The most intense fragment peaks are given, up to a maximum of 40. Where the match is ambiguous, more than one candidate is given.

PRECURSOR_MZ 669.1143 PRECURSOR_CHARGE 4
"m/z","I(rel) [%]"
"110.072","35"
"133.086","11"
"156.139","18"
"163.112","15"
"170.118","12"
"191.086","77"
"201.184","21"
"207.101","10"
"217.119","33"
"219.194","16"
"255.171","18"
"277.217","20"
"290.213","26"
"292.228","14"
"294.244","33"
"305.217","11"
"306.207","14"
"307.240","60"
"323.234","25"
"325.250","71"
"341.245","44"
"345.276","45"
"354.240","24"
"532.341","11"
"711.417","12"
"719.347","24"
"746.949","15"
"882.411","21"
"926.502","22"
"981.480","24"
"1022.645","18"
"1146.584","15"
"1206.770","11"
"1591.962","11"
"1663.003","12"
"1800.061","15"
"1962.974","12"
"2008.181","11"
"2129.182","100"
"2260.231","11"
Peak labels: {"1022.645": "b4", "1206.770": "b6 +AL", "746.949": "b9 2+ +TNA", "1591.962": "b10 +V", "1663.003": "b11 +A", "1800.061": "b12 +H", "2129.182": "b15 +VDD", "2260.231": "b16 +M", "110.072": "imm(H)"}
Sequence: [iTRAQ8plex]-K[iTRAQ8plex]VADALTNAVAHVDDMPNAL (moderate, 75%)
Observed mass: 2672.428 Da

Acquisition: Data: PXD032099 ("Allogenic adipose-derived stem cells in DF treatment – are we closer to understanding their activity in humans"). Taxon: Homo sapiens. The sample: material: wound scraping; clinical group: neuropathic diabetic foot ulcer. Protease: trypsin. Instrument for these spectra: Q Exactive. These are deconvoluted peaks, so an ion of higher charge, the precursor included, can appear at its 1+ m/z.